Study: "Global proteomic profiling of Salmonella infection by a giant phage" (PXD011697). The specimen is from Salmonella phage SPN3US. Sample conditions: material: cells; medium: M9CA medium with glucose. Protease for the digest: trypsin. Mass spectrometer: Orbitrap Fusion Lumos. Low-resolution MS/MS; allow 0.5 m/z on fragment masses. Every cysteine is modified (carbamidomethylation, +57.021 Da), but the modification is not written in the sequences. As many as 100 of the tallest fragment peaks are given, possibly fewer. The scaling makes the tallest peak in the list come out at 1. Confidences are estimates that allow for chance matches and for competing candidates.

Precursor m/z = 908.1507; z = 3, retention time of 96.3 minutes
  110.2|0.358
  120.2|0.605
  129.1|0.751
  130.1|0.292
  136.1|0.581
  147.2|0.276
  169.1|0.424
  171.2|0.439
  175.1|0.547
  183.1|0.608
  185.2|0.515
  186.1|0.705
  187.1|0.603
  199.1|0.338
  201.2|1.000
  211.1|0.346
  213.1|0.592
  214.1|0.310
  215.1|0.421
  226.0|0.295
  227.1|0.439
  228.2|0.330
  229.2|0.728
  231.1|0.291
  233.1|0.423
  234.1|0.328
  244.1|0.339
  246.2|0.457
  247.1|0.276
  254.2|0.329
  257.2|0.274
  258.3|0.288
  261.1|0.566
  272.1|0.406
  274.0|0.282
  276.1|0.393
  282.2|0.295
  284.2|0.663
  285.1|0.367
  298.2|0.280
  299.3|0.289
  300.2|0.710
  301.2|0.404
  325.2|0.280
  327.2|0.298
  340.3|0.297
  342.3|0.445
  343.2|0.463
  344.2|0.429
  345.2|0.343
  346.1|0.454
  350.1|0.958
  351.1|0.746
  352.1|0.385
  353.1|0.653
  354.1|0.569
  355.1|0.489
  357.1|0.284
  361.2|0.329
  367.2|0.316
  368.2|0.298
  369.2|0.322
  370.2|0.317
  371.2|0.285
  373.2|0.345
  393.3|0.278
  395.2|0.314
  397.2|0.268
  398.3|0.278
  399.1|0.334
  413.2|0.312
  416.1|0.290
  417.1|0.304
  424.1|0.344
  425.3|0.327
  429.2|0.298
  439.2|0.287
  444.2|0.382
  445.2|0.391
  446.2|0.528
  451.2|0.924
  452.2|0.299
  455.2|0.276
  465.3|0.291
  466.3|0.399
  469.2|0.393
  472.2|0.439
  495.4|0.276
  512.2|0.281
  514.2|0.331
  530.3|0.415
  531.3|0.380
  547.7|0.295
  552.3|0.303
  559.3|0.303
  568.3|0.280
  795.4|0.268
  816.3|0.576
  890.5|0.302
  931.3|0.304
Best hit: EVISTPPAGKPPLFIMLDGTWPEAR
Est. probability: 90%
Close rivals: none close
Elemental formula: C126H196N30O35S | Matched intensity: 17% | Backbone bonds with an ion: 10 of 24 | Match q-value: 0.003 | Order not fixed by the main ion series: E1-V2, P6-A8, G9-L17, G19-W21, P22-E23
Annotation: 120.2 immonium F | 175.1 y1 | 201.2 a2 | 229.2 b2 | 246.2 y2 | 342.3 b3 | 357.1 y3-H2O | 429.2 b4 | 455.2 y4-NH3 | 472.2 y4 | 512.2 b5-H2O | 530.3 b5 | 795.4 b8 | 816.3 y7 | 931.3 y8